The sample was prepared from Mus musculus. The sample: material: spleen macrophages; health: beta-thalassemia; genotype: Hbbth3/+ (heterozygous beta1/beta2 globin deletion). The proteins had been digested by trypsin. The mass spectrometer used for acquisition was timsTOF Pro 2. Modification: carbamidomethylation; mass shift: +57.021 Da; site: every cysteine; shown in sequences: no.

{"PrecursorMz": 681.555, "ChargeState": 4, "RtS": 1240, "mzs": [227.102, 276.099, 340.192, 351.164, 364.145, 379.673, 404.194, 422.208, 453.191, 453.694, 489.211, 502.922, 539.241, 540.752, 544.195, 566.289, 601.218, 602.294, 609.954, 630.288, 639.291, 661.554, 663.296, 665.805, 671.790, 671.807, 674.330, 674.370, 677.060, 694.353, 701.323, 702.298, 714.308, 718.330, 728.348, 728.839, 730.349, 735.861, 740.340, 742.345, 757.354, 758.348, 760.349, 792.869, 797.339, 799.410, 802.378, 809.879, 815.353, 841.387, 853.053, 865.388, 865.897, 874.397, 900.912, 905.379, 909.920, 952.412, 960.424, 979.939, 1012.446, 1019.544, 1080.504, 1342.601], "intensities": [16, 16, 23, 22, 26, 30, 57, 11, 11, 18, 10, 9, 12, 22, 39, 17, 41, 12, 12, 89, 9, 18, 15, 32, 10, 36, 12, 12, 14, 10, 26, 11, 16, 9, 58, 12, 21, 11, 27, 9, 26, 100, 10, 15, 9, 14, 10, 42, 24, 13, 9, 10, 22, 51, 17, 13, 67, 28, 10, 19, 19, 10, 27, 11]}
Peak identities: b8 (758.348); b6 (630.288); y16++ (909.920); y13++ (728.348); b4 (404.194); y15++ (874.397); y14++ (809.879); y6 (601.218); y5 (544.195); y12++ (671.807); b8++ (379.673); y9 (952.412); b8-H2O (740.340); y10 (1080.504); b7 (701.323); y8 (815.353); y15-NH3++ (865.897); b7++ (351.164); y10++ (540.752); a8 (730.349); b6-CH4SO (566.289); y16-H2O++ (900.912); y7 (714.308); int M(+15.99)GA (276.099); int PE (227.102); y12-NH3++ (663.296); parent-H2O++++ (677.060); b9-CH4SO (841.387); b9 (905.379); a6 (602.294); b9++ (453.191); y12 (1342.601); y15-H2O++ (865.388); b8-CH4SO (694.353); y8-H2O (797.339)
Match: KM(+15.99)GAPEAGM(+15.99)AEYLFDKHTLGHGDES (confidence 0.99)
Mods: oxidation on M2 and oxidation on M9 | Molecular formula: C116H175N31O41S2 | Bond coverage: 15 of 24 | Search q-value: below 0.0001 | Measured neutral mass: 2722.191 Da